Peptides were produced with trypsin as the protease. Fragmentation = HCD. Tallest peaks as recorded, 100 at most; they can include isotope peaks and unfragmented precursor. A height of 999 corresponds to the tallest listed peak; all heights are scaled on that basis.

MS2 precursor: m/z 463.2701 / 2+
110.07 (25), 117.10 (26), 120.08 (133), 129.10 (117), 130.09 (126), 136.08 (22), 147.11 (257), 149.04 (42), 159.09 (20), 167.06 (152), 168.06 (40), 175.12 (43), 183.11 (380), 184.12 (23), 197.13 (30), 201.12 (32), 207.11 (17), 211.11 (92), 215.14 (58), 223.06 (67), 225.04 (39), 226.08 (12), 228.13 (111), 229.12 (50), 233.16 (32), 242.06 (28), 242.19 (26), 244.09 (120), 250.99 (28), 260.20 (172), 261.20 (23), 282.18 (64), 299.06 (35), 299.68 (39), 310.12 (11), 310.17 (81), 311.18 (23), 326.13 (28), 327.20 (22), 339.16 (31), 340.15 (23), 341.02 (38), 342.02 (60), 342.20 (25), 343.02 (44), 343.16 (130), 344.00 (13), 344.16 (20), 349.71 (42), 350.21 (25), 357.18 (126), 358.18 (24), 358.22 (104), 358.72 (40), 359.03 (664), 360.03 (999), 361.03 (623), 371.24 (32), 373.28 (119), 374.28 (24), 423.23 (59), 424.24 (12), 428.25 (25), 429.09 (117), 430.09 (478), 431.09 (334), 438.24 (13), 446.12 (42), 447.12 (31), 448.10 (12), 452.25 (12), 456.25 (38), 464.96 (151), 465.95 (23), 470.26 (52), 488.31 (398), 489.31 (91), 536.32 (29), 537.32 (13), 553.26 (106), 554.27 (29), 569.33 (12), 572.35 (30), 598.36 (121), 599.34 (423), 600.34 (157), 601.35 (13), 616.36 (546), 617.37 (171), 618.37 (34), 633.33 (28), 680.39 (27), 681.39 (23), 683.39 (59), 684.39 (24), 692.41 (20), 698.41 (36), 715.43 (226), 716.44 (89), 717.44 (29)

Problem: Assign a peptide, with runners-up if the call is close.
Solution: (-17.03)-QVVQDLLK - very high

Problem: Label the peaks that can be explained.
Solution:
129.10  y1-H2O
130.09  y1-NH3
147.11  y1
183.11  a2
184.12  a2 M+1
211.11  b2
242.19  y2-H2O
260.20  y2
261.20  y2 M+1
282.18  a3
299.68  y5-H2O^2
310.17  b3
311.18  b3 M+1
327.20  int VVQ
342.20  int DLL
343.16  int VQD
344.16  int VQD M+1
349.71  y6-NH3^2
350.21  y6-NH3^2 M+1
357.18  int QDL
358.18  int QDL M+1
358.22  y6^2
358.72  y6^2 M+1
373.28  y3
374.28  y3 M+1
438.24  b4
456.25  int VQDL
470.26  int QDLL
488.31  y4
489.31  y4 M+1
553.26  b5
554.27  b5 M+1
598.36  y5-H2O
599.34  y5-NH3
600.34  y5-NH3 M+1
601.35  y5-NH3 M+2
616.36  y5
617.37  y5 M+1
618.37  y5 M+2
698.41  y6-NH3
715.43  y6
716.44  y6 M+1
717.44  y6 M+2

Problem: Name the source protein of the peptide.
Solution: Oxysterol-binding protein-related protein 1 (OSBPL1A, Q9BXW6), residues 62 to 69.

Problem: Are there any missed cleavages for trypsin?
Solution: No.

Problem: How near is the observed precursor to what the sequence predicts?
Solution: Theoretical m/z = 463.2713, thus error = -2.6 ppm.

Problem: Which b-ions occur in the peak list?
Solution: b2, b3, b4 and b5.